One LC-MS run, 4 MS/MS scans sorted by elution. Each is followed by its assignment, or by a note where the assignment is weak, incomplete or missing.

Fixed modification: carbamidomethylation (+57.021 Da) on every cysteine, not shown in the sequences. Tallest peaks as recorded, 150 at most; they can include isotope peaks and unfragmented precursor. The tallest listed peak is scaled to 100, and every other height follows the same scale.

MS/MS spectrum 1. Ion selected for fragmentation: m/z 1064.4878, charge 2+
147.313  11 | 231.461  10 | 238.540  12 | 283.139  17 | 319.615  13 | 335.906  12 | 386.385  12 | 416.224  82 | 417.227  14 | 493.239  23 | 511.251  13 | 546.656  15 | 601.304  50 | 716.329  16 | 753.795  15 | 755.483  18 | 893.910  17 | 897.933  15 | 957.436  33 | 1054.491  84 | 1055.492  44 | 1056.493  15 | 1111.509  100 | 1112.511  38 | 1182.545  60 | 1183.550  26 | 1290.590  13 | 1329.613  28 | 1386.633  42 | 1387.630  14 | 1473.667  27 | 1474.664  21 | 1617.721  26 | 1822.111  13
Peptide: GEVGPAGSSGFAGPP[Oxidation]GADGQP[Oxidation]GAR (0.40)
Observed mass: 2126.961 Da
Peak annotations: 283.139 -> internal GPAG; 416.224 -> y4; 417.227 -> y4+i; 493.239 -> b6-H2O; 511.251 -> b6; 601.304 -> y6; 716.329 -> y7; 957.436 -> y10; 1054.491 -> y11; 1055.492 -> y11+i; 1056.493 -> y11+2i; 1111.509 -> y12; 1112.511 -> y12+i; 1182.545 -> y13; 1183.550 -> y13+i; 1329.613 -> y14; 1386.633 -> y15; 1387.630 -> y15+i; 1473.667 -> y16; 1474.664 -> y16+i; 1617.721 -> y18

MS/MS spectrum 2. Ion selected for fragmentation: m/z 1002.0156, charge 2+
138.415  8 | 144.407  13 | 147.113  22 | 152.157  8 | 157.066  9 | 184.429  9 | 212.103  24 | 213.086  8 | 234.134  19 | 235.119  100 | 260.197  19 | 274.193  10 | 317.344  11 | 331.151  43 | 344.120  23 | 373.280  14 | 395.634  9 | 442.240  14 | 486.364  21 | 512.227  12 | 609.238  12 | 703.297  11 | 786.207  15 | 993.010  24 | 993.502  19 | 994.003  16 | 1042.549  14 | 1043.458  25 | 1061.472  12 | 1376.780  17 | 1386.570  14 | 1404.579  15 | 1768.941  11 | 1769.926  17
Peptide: HPNYN[Deamidated]GYTINNDILLIK (0.98)
Observed mass: 2002.017 Da
Peak annotations: 147.113 -> y1; 212.103 -> internal PN; 235.119 -> b2; 260.197 -> y2; 331.151 -> b3-H2O; 344.120 -> internal NND; 373.280 -> y3; 486.364 -> y4; 512.227 -> b4; 609.238 -> b5-H2O; 993.010 -> precursor-H2O^2; 1043.458 -> b9-H2O; 1061.472 -> b9; 1376.780 -> y12; 1386.570 -> b12-H2O; 1404.579 -> b12

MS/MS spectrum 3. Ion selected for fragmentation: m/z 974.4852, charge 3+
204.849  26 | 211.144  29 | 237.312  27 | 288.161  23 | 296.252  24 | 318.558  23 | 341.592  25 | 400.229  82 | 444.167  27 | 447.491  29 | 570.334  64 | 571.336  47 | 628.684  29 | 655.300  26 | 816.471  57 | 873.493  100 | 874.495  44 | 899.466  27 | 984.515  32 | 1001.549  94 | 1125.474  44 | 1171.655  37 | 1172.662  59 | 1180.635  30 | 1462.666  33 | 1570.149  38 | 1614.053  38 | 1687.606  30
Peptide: GSSGESGPPGPSGAP[Oxidation]GTSGPLGLQGFVGLPGAR (0.30)
Observed mass: 2920.434 Da
Peak annotations: 211.144 -> internal PL; 400.229 -> y4; 570.334 -> y6; 571.336 -> y6+i; 816.471 -> y8; 873.493 -> y9; 874.495 -> y9+i; 984.515 -> y10-NH3; 1001.549 -> y10; 1125.474 -> b14; 1171.655 -> y12

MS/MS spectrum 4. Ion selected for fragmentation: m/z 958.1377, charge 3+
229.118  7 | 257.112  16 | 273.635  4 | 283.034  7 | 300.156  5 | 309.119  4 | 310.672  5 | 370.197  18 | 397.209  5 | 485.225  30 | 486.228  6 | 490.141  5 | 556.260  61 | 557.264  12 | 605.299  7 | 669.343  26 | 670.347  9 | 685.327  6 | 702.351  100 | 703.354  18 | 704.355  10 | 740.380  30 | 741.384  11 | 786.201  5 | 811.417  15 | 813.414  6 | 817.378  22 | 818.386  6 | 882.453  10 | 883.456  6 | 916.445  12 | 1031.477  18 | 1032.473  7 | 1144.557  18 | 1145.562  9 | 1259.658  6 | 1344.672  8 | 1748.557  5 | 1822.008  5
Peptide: [Formyl]-EVIDAIAAAISGTAGCSLLDVDPGASTNR (0.90)
Observed mass: 2871.391 Da
Peak annotations: 229.118 -> a2; 257.112 -> b2; 300.156 -> internal IDA; 370.197 -> b3; 485.225 -> b4; 486.228 -> b4+i; 556.260 -> b5; 557.264 -> b5+i; 605.299 -> y6; 669.343 -> b6; 670.347 -> b6+i; 685.327 -> y7-NH3; 702.351 -> y7; 703.354 -> y7+i; 704.355 -> y7+2i; 740.380 -> b7; 741.384 -> b7+i; 811.417 -> b8; 817.378 -> y8; 818.386 -> y8+i; 882.453 -> b9; 883.456 -> b9+i; 916.445 -> y9; 1031.477 -> y10; 1032.473 -> y10+i; 1144.557 -> y11; 1145.562 -> y11+i; 1344.672 -> y13

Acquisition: Sample: Sparus aurata. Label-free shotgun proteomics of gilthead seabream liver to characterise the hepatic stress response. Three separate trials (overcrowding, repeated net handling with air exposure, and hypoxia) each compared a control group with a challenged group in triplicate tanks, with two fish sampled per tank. The sample: material: liver; trial: net handling; time: 45 days. Digestion of the proteins employed trypsin. MS/MS acquired on Q Exactive.